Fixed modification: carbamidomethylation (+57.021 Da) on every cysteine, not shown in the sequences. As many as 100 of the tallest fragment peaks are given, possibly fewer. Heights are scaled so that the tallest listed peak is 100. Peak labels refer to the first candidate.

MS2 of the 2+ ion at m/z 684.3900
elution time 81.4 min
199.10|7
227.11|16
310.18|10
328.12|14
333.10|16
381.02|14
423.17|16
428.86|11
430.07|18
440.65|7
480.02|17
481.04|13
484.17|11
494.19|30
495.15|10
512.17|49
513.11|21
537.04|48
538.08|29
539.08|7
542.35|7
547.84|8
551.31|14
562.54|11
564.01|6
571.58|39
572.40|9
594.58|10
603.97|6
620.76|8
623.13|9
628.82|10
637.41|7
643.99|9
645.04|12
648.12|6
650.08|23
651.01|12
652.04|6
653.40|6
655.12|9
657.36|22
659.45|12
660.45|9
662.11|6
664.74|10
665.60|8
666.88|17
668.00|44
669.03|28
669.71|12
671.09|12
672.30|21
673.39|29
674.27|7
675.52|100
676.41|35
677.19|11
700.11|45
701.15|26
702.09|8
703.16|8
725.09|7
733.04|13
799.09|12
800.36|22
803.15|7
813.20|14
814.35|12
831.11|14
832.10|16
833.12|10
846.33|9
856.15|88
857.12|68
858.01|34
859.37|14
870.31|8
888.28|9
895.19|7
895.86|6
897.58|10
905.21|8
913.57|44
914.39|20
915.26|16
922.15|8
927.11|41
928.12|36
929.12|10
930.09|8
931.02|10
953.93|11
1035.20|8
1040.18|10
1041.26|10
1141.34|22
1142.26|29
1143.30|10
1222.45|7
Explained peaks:
333.10  y2 +WK
480.02  y3 +F
537.04  y4 +G
700.11  y5 +Y
799.09  y6 +V
856.15  y7 +G
927.11  y8 +A
1040.18  y9 +L
1141.34  y10 +T
571.58  y10^2+
227.11  b2 +LL
328.12  b3 +T
512.17  b5 +LA
668.00  b7 +GV
831.11  b8 +Y
888.28  b9 +G
1035.20  b10 +F
423.17  b4-18
494.19  b5-18
813.20  b8-18
870.31  b9-18
199.10  a2
484.17  a5
675.52  p-18^2+
495.15  b5-18 isotope
513.11  b5 isotope
701.15  y5 isotope
Possible peptides:
1. LLTLAGVYGFWK (0.99)
Modifications: none | Formula: C69H102N14O15 | Precursor error: +0.4 ppm | Share of listed intensity explained: 42% | Cleavages seen: 9 of 11 | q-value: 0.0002 | Observed mass: 1366.765 Da

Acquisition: Enzyme used for proteolysis: trypsin. Fragmentation mode: CID. Fragments were measured at unit resolution, so match them within 0.5 m/z.